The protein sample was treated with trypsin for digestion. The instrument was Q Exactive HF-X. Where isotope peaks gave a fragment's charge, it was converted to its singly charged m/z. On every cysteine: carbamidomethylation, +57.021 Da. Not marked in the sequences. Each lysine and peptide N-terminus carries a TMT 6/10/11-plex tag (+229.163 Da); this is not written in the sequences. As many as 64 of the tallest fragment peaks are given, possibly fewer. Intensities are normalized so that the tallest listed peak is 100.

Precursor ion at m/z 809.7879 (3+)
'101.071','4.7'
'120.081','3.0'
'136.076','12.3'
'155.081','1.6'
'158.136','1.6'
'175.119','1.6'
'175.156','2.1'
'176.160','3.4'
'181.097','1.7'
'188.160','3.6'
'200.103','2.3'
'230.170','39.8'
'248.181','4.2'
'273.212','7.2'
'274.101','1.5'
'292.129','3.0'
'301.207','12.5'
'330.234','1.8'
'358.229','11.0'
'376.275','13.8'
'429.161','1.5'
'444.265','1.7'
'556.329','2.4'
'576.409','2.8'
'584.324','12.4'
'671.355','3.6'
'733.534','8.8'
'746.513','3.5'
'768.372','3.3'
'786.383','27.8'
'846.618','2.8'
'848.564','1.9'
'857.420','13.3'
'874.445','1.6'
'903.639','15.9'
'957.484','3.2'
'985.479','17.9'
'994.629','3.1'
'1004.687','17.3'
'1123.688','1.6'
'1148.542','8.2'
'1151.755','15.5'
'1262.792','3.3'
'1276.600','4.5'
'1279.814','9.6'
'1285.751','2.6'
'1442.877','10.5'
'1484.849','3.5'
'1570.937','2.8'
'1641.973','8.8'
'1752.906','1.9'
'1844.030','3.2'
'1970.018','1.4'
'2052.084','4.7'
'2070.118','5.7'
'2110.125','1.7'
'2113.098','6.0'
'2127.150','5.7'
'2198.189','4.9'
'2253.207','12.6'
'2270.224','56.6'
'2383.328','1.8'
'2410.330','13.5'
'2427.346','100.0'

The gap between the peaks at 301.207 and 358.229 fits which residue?
The peaks are 57.022 apart, matching glycine (G) with residue mass 57.021.

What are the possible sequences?
AGPESDAQYQFTGIKK (firm, 99%)

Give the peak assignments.
101.07 is imm Q, 120.08 is imm F, 136.08 is imm Y, 155.08 is int GP, 200.10 is int AQ, 230.17 is tag ion, 273.21 is a1, 274.10 is int SDA, 292.13 is int QY, 301.21 is b1, 330.23 is a2, 358.23 is b2, 376.28 is y1, 429.16 is int PESD, 556.33 is a4, 584.32 is b4, 671.36 is b5, 733.53 is y2, 768.37 is b6-H2O, 786.38 is b6, 846.62 is y3, 857.42 is b7, 903.64 is y4, 957.48 is a8, 985.48 is b8, 1004.69 is y5, 1148.54 is b9, 1151.76 is y6, 1262.79 is y7-NH3, 1276.60 is b10, 1279.81 is y7, 1442.88 is y8, 1570.94 is y9, 1641.97 is y10, 1844.03 is y12, 2052.08 is b15, 2070.12 is y14, 2110.13 is y15-NH3, 2127.15 is y15, 2427.35 is parent

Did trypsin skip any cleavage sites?
Missed cleavages: 1; C-terminal to K15.